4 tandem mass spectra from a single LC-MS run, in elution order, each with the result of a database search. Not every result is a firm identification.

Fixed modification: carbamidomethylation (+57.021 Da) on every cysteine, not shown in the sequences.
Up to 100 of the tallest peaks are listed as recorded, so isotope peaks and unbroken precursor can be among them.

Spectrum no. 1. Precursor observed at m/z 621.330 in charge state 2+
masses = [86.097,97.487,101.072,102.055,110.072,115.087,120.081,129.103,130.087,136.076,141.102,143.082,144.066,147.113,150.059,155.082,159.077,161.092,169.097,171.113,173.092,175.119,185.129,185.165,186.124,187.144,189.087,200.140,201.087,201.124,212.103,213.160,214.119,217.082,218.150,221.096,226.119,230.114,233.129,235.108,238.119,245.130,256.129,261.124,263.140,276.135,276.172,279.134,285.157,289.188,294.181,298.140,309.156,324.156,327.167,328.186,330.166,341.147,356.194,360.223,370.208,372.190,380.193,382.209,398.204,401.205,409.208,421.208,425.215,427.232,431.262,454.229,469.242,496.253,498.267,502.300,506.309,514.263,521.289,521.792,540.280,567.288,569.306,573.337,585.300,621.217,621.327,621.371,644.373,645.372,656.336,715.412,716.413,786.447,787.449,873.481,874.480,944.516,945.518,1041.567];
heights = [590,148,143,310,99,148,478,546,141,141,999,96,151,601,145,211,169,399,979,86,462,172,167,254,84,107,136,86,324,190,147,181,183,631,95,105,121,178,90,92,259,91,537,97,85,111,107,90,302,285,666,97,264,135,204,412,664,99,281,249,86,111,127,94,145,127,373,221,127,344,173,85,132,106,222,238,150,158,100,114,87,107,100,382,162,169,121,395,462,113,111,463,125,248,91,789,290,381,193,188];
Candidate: AEPASAAAAAAAAAK (confident, 99%)
Calculated monoisotopic mass: 1240.6412 Da
Marked peaks:
102.055,immonium E
129.103,y1-H2O
130.087,y1-NH3
147.113,y1
173.092,a2
200.140,y2-H2O
201.087,b2
201.124,y2-NH3
212.103,internal ASA-H2O
214.119,internal AAA
218.150,y2
230.114,internal ASA
238.119,internal PAS-H2O
256.129,internal PAS
285.157,internal AAAA
289.188,y3
298.140,b3
327.167,internal PASA
360.223,y4
398.204,internal PASAA
431.262,y5
469.242,internal PASAAA
502.300,y6
521.289,y13++
521.792,y13++ isotope
573.337,y7
621.327,precursor++
644.373,y8
645.372,y8 isotope
715.412,y9
716.413,y9 isotope
786.447,y10
787.449,y10 isotope
873.481,y11
874.480,y11 isotope
944.516,y12
945.518,y12 isotope
1041.567,y13

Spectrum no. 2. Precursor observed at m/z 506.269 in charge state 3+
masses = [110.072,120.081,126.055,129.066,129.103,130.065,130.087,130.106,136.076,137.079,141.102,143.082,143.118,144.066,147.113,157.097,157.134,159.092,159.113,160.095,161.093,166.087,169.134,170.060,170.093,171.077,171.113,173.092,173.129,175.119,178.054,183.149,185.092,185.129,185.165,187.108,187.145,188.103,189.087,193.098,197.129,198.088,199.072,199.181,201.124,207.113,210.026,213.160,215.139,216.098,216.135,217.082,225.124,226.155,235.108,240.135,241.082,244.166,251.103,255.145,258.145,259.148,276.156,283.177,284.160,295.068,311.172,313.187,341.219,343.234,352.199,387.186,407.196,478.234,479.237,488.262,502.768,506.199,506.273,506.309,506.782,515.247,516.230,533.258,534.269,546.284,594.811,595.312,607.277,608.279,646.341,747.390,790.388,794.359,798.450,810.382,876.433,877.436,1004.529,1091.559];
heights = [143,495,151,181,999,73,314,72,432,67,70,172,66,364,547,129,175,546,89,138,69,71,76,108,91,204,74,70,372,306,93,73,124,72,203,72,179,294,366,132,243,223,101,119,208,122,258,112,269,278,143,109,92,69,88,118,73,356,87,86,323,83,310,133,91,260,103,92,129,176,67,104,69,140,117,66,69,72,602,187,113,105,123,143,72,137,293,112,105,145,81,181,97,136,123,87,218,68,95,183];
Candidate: NTLPSKETIEQEK (confident, 99%)
Calculated monoisotopic mass: 1515.7781 Da
Marked peaks:
129.103,y1-H2O
130.087,y1-NH3
130.106,y1-H2O isotope
147.113,y1
188.103,a2
198.088,b2-H2O
199.072,b2-NH3
216.098,b2
258.145,y2-H2O
259.148,y2-H2O isotope
276.156,y2
311.172,b3-H2O
313.187,internal PSK
387.186,y3-NH3
502.768,y8++
515.247,y4-H2O
516.230,y4-NH3
533.258,y4
546.284,y9++
594.811,y10++
595.312,y10++ isotope
646.341,y5
747.390,y6
876.433,y7
877.436,y7 isotope
1004.529,y8
1091.559,y9

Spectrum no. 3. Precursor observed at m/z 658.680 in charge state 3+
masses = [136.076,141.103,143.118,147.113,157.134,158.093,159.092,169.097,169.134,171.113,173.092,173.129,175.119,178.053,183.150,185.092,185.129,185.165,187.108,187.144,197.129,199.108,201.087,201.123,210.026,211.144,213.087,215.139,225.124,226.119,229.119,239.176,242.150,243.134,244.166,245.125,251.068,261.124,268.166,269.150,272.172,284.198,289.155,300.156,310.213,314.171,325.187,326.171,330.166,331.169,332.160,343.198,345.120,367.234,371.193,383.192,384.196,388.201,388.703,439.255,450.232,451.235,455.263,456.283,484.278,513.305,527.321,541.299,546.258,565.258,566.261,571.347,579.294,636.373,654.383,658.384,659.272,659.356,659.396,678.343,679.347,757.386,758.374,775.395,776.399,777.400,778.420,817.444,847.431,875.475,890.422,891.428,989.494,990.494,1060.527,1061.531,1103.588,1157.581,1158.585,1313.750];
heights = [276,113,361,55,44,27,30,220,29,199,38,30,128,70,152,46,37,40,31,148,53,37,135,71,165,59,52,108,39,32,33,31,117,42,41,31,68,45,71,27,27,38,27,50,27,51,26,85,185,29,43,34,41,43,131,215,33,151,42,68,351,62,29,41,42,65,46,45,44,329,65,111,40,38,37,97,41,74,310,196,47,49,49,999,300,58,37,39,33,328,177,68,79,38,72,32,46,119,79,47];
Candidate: GIAELGIYPAVDPLDSTSR (confident, 99%)
Calculated monoisotopic mass: 1973.0106 Da
Marked peaks:
136.076,immonium Y
141.103,internal PA-CO
143.118,a2
157.134,internal IA-CO
158.093,y1-NH3
169.097,internal PA
171.113,b2
173.092,internal AE-CO
175.119,y1
183.150,internal PL-CO
185.092,internal DP-CO
185.129,internal IA
201.087,internal AE
201.123,internal LD-CO
211.144,internal PL
213.087,internal DP
215.139,internal EL-CO
225.124,internal EL-H2O
229.119,internal LD
242.150,b3
243.134,internal EL
245.125,y2-NH3
261.124,internal YP
268.166,internal PAV
284.198,internal LGI
300.156,internal ELG
314.171,internal IAE
326.171,internal DPL
332.160,internal YPA
343.198,a4
371.193,b4
383.192,internal PAVD
384.196,internal PAVD isotope
388.201,y7++
388.703,y7++ isotope
450.232,y4
451.235,y4 isotope
456.283,a5
484.278,b5
513.305,a6
541.299,b6
565.258,y5
566.261,y5 isotope
579.294,y11++
636.373,b7-H2O
654.383,b7
678.343,y6
679.347,y6 isotope
757.386,y7-H2O
758.374,y7-NH3
775.395,y7
776.399,y7 isotope
777.400,y7 2nd isotope
817.444,b8
890.422,y8
891.428,y8 isotope
989.494,y9
990.494,y9 isotope
1060.527,y10
1061.531,y10 isotope
1157.581,y11
1158.585,y11 isotope

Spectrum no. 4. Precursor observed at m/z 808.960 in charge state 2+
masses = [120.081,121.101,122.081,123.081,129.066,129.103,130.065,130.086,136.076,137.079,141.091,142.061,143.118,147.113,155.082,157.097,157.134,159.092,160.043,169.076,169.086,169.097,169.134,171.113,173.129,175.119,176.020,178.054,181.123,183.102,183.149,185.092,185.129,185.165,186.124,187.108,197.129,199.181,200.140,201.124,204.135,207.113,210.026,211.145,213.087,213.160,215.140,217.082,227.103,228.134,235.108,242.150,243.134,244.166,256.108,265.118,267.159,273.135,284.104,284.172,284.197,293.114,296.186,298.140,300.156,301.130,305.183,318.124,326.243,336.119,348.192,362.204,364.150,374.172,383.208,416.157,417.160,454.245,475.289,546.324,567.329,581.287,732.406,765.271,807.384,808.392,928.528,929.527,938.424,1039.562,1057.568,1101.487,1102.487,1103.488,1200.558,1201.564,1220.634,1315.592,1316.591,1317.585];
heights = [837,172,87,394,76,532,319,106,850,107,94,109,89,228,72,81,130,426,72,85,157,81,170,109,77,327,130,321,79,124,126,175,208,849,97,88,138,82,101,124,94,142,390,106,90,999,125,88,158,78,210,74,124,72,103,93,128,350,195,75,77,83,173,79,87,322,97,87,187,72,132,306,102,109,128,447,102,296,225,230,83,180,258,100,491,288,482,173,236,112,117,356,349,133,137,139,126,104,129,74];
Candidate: IVLAYEPVWAIGTGK (likely, 65%); or IVIAYEPVWAIGTGK (unlikely, 35%)
Marked peaks for the leading candidate:
129.103,y1-H2O
130.086,y1-NH3
136.076,immonium Y
137.079,immonium Y isotope
147.113,y1
159.092,immonium W
185.165,a2
186.124,y2-H2O
187.108,y2-NH3
204.135,y2
213.160,b2
242.150,internal AIG
284.197,internal VLA
305.183,y3
326.243,b3
348.192,internal LAY
362.204,y4
364.150,internal AYE
383.208,internal PVW
454.245,internal PVWA
475.289,y5
546.324,y6
567.329,internal PVWAI
732.406,y7
928.528,y9
929.527,y9 isotope
1039.562,y10-H2O
1057.568,y10
1220.634,y11

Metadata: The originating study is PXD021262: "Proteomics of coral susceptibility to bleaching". Proteins were proteolysed with trypsin. How were the spectra acquired? On Q Exactive, using HCD.